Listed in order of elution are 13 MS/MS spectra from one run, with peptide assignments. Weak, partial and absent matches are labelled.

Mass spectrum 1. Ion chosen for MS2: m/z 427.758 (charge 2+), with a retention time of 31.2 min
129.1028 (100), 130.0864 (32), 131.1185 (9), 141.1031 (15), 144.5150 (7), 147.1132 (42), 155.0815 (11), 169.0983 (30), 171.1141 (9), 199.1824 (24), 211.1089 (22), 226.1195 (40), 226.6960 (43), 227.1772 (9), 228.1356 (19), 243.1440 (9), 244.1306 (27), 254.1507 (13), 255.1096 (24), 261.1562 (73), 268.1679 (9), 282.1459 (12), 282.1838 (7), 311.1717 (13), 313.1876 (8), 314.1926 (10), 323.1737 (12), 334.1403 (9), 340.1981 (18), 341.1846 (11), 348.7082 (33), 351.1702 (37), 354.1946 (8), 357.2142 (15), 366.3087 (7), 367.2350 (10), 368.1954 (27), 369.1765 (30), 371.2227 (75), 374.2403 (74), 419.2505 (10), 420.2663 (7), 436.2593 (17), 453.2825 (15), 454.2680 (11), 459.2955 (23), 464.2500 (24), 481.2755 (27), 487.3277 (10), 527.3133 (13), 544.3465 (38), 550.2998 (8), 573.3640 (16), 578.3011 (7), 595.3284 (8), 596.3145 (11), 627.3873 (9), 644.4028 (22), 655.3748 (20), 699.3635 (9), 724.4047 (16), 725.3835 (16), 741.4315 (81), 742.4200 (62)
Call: LNT[-18.0106]GILNK (confidence 90%)
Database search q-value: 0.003
Identified fragments:
- y1, 147.1132
- y2, 261.1562
- y3, 374.2403
- y4, 487.3277
- y5, 544.3465
- y6, 627.3873
- y6^2+, 314.1926
- y7, 741.4315
- y7^2+, 371.2227
- b2, 228.1356
- b3, 311.1717
- b4, 368.1954
- b5, 481.2755
- y1-H2O, 129.1028
- y1-NH3, 130.0864
- y2-H2O, 243.1440
- y2-NH3, 244.1306
- y3-NH3, 357.2142
- y5-NH3, 527.3133
- y7-NH3, 724.4047
- b2-NH3, 211.1089
- b4-NH3, 351.1702
- b5-NH3, 464.2500
- a4, 340.1981
- a5, 453.2825
- p-NH3^2+, 419.2505
- internal GI, 171.1141
- internal IL-CO, 199.1824
- internal IL, 227.1772
- internal T[-18.0106]GI, 254.1507
- internal NT[-18.0106]G, 255.1096
- internal T[-18.0106]GIL, 367.2350

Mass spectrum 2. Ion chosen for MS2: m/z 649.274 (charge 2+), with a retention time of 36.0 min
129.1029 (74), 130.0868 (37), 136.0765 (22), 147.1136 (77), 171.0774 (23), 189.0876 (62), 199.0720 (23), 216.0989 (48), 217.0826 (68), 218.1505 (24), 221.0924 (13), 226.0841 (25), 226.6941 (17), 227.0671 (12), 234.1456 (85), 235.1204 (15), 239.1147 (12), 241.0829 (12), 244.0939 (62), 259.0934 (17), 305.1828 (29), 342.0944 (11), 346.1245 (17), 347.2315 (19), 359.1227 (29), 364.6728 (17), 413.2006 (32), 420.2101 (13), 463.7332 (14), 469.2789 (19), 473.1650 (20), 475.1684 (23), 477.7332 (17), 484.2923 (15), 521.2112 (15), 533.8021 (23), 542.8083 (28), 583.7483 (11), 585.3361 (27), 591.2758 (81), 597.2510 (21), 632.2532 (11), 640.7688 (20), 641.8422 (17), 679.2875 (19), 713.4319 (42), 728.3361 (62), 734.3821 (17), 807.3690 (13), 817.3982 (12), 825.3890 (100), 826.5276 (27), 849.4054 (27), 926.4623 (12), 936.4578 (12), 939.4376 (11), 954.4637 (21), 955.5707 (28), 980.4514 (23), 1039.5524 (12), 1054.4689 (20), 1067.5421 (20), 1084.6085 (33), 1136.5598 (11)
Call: NEDNPHGNDSAK (confidence 99%)
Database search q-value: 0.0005
Identified fragments:
- y1, 147.1136
- y2, 218.1505
- y3, 305.1828
- y4, 420.2101
- y6, 591.2758
- y7, 728.3361
- y7^2+, 364.6728
- y8, 825.3890
- y8^2+, 413.2006
- y9, 939.4376
- y10, 1054.4689
- b2, 244.0939
- b3, 359.1227
- b4, 473.1650
- y1-H2O, 129.1029
- y1-NH3, 130.0868
- y8-H2O, 807.3690
- y11-NH3^2+, 583.7483
- b2-H2O, 226.0841
- b2-NH3, 227.0671
- b3-NH3, 342.0944
- a2, 216.0989
- p-NH3^2+, 640.7688
- internal PH, 235.1204
- internal PHGND, 521.2112

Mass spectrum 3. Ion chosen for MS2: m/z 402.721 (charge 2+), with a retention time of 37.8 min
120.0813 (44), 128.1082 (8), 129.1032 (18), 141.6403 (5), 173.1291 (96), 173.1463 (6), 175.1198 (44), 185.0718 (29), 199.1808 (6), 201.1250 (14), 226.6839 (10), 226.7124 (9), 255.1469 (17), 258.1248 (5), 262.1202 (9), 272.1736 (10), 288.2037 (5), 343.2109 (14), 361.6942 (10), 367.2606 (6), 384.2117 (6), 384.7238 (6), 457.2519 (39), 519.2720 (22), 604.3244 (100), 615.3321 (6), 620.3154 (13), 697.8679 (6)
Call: SLFNAPR (confidence 99%)
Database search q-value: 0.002
Identified fragments:
- y1, 175.1198
- y2, 272.1736
- y3, 343.2109
- y4, 457.2519
- y5, 604.3244
- b2, 201.1250
- y2-NH3, 255.1469
- a2, 173.1291
- internal FN, 262.1202
- imm F, 120.0813

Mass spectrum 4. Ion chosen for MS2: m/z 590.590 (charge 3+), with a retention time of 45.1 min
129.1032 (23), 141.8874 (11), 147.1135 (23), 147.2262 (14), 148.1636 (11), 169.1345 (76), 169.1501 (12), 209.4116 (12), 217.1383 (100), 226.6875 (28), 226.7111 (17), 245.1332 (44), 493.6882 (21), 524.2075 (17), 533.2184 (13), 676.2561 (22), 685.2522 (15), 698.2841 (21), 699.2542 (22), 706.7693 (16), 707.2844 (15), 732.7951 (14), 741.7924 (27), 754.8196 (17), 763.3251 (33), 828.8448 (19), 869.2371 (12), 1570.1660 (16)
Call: IMIMTDQDQDGSHIK with a potassium ion in place of a proton (+37.956 Da) (unlocalised) (confidence 40%)
Identified fragments:
- y1, 147.1135
- y9^2+, 533.2184
- y13^2+, 763.3251
- y14^2+, 828.8448
- b2, 245.1332
- y1-H2O, 129.1032
- a2, 217.1383

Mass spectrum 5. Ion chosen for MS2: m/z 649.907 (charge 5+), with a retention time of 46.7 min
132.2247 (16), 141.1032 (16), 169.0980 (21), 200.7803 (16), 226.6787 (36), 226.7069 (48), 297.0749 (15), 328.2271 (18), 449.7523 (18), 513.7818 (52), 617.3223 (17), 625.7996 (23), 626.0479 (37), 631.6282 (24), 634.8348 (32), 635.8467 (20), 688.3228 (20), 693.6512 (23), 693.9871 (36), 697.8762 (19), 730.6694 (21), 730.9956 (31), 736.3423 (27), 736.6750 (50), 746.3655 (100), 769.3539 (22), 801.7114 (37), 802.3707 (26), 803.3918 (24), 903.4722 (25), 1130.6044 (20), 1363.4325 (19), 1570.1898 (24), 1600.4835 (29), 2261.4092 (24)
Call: RPQYSNPPVQGEVMEGADNQGAGEQGRPVR with a sodium ion in place of a proton (+21.982 Da) (unlocalised) (confidence 40%)
Identified fragments:
- y8^2+, 449.7523
- y10^2+, 513.7818
- y12^2+, 634.8348
- y20^3+, 693.6512
- y21^3+, 736.3423
- y22^3+, 769.3539
- y23^3+, 801.7114
- b6, 746.3655
- b12^2+, 688.3228
- b14^2+, 803.3918
- y20^3+ 13C, 693.9871
- y21^3+ 13C, 736.6750

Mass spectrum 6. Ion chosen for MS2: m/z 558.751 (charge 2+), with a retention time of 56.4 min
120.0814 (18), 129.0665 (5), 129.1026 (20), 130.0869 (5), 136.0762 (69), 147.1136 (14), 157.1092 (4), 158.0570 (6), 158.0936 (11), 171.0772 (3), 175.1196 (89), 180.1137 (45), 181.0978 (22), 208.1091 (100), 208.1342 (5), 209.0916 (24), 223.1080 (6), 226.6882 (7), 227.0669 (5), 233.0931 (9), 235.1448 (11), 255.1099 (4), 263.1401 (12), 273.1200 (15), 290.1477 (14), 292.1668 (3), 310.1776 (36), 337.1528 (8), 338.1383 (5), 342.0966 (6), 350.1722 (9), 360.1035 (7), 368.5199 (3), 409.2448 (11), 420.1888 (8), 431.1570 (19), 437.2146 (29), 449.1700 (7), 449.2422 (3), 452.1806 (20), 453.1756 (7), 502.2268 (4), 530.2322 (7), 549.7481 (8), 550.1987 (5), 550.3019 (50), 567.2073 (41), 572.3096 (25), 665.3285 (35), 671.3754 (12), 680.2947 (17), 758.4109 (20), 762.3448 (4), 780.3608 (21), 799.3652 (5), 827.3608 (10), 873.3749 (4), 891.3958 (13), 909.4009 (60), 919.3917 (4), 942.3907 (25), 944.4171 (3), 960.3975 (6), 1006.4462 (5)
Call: unassigned

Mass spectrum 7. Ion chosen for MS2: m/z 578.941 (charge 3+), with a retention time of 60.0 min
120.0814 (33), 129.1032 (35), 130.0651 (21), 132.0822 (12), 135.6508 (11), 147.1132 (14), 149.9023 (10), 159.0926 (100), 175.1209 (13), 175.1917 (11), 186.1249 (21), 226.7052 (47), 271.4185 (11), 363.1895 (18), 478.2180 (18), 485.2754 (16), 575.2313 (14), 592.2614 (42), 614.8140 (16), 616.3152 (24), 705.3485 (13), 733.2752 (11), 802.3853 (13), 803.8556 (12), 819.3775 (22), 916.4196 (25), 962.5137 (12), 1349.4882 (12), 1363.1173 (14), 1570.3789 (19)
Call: [+57.0215]-KLGEMWNNLNDSEK (confidence 70%)
Identified fragments:
- y1, 147.1132
- y3, 363.1895
- y4, 478.2180
- y5, 592.2614
- y6, 705.3485
- b1, 186.1249
- b4, 485.2754
- b5, 616.3152
- y1-H2O, 129.1032
- y5-NH3, 575.2313
- imm W, 159.0926

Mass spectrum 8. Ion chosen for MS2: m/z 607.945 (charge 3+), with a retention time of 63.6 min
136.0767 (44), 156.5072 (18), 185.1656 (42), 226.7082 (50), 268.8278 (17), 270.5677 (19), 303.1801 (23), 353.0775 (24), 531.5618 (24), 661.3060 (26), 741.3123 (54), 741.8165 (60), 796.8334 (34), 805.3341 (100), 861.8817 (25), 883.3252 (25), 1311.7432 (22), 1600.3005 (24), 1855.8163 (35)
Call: VIQC[+57.0215]YIQYGNEEQR with a sodium ion in place of a proton (+21.982 Da); the site is not settled (confidence 40%)
Identified fragments:
- y2, 303.1801
- y10^2+, 661.3060
- y11^2+, 741.3123
- y12^2+, 805.3341
- y13^2+, 861.8817
- y12-NH3^2+, 796.8334
- a2, 185.1656
- imm Y, 136.0767
- y11^2+ 13C, 741.8165

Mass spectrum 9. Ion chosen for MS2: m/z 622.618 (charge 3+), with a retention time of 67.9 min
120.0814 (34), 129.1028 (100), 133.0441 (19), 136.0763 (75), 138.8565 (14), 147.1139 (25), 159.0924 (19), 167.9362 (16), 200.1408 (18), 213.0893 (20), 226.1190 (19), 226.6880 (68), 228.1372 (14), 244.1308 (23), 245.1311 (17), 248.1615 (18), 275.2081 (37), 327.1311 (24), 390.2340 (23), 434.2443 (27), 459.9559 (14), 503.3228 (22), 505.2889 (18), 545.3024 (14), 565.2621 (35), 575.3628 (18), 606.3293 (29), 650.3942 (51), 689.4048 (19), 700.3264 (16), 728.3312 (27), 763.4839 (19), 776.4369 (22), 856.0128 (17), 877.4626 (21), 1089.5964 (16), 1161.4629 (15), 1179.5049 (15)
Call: KSDAYYC[+57.0215]TGDVTAWTK (confidence 90%)
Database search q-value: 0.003
Identified fragments:
- y1, 147.1139
- y2, 248.1615
- y3, 434.2443
- y5, 606.3293
- b5, 565.2621
- b6, 728.3312
- b10, 1161.4629
- y1-H2O, 129.1028
- imm C(cam), 133.0441
- imm Y, 136.0763
- imm W, 159.0924

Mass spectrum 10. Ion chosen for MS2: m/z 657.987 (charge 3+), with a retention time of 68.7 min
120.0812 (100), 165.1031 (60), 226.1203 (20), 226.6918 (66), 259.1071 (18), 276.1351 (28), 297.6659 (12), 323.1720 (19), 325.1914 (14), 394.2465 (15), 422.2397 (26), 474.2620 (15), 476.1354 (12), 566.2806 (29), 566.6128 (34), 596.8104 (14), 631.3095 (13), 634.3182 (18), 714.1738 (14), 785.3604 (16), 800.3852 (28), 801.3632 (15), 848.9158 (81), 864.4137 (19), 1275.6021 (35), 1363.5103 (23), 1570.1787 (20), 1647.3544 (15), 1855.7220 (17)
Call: FQPPQVPDQAPAEAPTEK with a sodium ion in place of a proton (+21.982 Da); the site is not settled (confidence 40%)
Identified fragments:
- y4, 474.2620
- y8, 864.4137
- y12, 1275.6021
- y15^2+, 800.3852
- y16^2+, 848.9158
- y16^3+, 566.2806
- b2, 276.1351
- b2-NH3, 259.1071
- internal QP, 226.1203
- internal QPP, 323.1720
- internal PQV, 325.1914
- internal PPQV, 422.2397
- imm F, 120.0812
- y16^3+ 13C, 566.6128

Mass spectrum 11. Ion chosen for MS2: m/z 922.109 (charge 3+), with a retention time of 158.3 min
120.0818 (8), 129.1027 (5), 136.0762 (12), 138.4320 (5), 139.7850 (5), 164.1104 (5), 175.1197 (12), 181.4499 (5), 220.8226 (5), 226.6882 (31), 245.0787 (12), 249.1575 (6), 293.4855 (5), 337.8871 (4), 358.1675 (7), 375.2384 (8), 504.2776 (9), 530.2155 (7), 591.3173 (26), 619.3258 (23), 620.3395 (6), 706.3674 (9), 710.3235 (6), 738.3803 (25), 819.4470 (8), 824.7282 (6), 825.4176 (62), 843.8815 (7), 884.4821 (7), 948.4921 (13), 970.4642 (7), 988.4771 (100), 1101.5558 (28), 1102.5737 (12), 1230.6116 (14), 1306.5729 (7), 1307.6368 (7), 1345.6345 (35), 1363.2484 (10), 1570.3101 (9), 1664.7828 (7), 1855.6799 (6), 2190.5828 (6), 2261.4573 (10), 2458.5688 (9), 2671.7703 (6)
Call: KM[+15.9949]VMISLEGEDGLDEIYSFSESLR (confidence 55%) / KMVM[+15.9949]ISLEGEDGLDEIYSFSESLR (confidence 45%)
The doubt is over which residue is modified.
Identified fragments under the best match:
- y1, 175.1197
- y3, 375.2384
- y4, 504.2776
- y5, 591.3173
- y6, 738.3803
- y7, 825.4176
- y8, 988.4771
- y9, 1101.5558
- y10, 1230.6116
- y11, 1345.6345
- b5, 619.3258
- b6, 706.3674
- b7, 819.4470
- b8, 948.4921
- b17^2+, 970.4642
- internal ED, 245.0787
- imm F, 120.0818
- imm Y, 136.0762

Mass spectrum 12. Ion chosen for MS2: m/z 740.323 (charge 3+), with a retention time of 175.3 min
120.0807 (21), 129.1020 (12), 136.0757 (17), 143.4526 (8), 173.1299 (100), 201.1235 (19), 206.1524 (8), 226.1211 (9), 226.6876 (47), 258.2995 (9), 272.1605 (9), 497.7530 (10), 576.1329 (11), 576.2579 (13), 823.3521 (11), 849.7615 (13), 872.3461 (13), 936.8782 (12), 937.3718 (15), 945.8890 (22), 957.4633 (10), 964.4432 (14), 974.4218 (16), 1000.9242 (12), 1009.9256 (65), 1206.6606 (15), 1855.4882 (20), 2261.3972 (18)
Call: SIAGIDQWLEVFC[+57.0215]EQEEK + a calcium ion in place of two protons (+37.947 Da) (site open) (confidence 35%)
Identified fragments:
- y14^2+, 945.8890
- y16^2+, 1009.9256
- b2, 201.1235
- b3, 272.1605
- y1-H2O, 129.1020
- y16-H2O^2+, 1000.9242
- a2, 173.1299
- imm F, 120.0807

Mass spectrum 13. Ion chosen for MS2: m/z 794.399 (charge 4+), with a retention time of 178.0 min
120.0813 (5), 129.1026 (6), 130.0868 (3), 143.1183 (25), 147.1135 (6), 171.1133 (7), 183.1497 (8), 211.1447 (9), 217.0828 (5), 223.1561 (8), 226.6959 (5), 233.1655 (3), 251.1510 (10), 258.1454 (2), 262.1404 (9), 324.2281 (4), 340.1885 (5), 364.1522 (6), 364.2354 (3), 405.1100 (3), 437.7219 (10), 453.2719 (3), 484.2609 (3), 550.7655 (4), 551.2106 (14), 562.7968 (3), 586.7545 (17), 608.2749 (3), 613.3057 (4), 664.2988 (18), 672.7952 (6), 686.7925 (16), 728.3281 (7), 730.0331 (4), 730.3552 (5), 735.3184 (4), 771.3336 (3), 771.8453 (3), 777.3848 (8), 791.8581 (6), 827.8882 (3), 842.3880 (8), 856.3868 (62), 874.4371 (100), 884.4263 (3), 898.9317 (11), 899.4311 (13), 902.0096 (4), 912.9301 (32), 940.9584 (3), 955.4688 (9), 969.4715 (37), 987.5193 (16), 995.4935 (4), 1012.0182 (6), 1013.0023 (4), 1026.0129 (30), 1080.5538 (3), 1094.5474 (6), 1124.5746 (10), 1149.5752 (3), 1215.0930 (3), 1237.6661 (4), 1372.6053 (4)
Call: GISEFIVMAADAEPLEIILHLPLLC[+57.0215]EDK plus a calcium ion in place of two protons (+37.947 Da), site not determined (confidence 90%)
Identified fragments:
- y1, 147.1135
- y2, 262.1404
- y4, 551.2106
- y5, 664.2988
- y6, 777.3848
- y7, 874.4371
- y7^2+, 437.7219
- y8, 987.5193
- y9, 1124.5746
- y9^2+, 562.7968
- y10, 1237.6661
- y15^2+, 902.0096
- y20^2+, 1149.5752
- y21^2+, 1215.0930
- b2, 171.1133
- b3, 258.1454
- b20^2+, 1094.5474
- y1-H2O, 129.1026
- y1-NH3, 130.0868
- a2, 143.1183
- internal LPL, 324.2281
- internal EPL, 340.1885
- internal SEF, 364.1522
- internal ILH, 364.2354
- internal C[+57.0215]ED, 405.1100
- internal PLEI, 453.2719
- internal PLLC[+57.0215], 484.2609
- internal PLLC[+57.0215]E, 613.3057
- internal PLLC[+57.0215]ED, 728.3281
- imm F, 120.0813

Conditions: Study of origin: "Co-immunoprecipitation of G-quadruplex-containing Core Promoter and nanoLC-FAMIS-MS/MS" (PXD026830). Derived from Homo sapiens. Conditions of this sample: strain: HEK293T; material: nuclear extract; extract: pull-down with biotinylated G4-containing core promoter DNA; treatment: vehicle (DMSO). Digestion was done with trypsin. Run on Orbitrap Exploris 480, fragmented with HCD.